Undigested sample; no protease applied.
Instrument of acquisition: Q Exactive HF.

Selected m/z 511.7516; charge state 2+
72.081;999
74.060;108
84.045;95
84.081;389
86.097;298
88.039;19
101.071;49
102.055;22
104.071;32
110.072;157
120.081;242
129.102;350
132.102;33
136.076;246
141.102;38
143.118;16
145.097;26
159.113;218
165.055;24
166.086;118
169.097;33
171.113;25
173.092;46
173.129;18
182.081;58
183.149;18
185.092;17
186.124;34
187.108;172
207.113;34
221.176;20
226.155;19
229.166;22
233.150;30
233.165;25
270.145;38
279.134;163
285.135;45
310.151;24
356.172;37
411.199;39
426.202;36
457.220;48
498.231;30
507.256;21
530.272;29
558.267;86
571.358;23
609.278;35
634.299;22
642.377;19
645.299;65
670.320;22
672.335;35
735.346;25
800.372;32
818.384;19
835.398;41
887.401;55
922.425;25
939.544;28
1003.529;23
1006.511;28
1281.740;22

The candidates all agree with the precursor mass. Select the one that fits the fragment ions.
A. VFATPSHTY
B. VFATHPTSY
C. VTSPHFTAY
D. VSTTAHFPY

D, i.e. VSTTAHFPY. The b and y ions that match come to 1 for A, 1 for B, 2 for C and 6 for D.

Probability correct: 0.99
Peaks accounted for: V immonium 72.08, T immonium 74.06, H immonium 110.07, F immonium 120.08, Y immonium 136.08, int(TA-CO) 145.10, a2 159.11, b2-H2O 169.10, int(TA) 173.09, y1 182.08, b2 187.11, b3-H2O 270.15, y2 279.13, int(HF) 285.14, int(TAH) 310.15, int(AHF) 356.17, int(TTAH) 411.20, y3 426.20, int(TAHF) 457.22, y5 634.30, y6 735.35, y7-H2O 818.38